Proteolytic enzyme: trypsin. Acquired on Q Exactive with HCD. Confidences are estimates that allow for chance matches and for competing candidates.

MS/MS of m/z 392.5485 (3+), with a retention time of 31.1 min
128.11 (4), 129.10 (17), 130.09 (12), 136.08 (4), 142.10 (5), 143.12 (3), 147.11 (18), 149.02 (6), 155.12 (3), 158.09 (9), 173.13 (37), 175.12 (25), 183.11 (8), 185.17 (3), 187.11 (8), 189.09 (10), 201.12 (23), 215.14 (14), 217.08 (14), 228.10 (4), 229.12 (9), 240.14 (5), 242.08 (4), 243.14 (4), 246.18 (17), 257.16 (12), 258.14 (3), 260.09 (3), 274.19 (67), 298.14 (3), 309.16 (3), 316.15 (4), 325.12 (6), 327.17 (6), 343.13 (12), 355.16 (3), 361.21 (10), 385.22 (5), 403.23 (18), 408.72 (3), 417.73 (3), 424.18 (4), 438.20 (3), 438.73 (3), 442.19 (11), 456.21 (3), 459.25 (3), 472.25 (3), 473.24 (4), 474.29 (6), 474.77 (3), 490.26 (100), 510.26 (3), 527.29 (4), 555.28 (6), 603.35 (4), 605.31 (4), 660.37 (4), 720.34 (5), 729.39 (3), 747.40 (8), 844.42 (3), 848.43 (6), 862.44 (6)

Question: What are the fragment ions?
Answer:
* 175.12 = y_1
* 274.19 = y_2
* 403.23 = y_3
* 490.26 = y_4
* 603.35 = y_5
* 660.37 = y_6
* 747.40 = y_7
* 862.44 = y_8
* 201.12 = b_2
* 158.09 = y_1-NH3
* 257.16 = y_2-NH3
* 385.22 = y_3-H2O
* 472.25 = y_4-H2O
* 473.24 = y_4-NH3
* 729.39 = y_7-H2O
* 844.42 = y_8-H2O
* 183.11 = b_2-H2O
* 555.28 = b_6-H2O
* 173.13 = a_2
* 189.09 = int SE-CO
* 217.08 = int SE
* 229.12 = int LD
* 242.08 = int DSG-H2O
* 260.09 = int DSG
* 298.14 = int LDS-H2O
* 316.15 = int LDS

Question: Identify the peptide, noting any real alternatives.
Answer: TVLDSGISEVR
Chance of being right: 0.99
Competing matches: none found

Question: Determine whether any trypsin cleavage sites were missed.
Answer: None.

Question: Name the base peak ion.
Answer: The ion observed at m/z 490.26 is y_4. It represents the last 4 residues (SEVR), charge 1+.

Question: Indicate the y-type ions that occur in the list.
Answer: y1, y2, y3, y4, y5, y6, y7 and y8.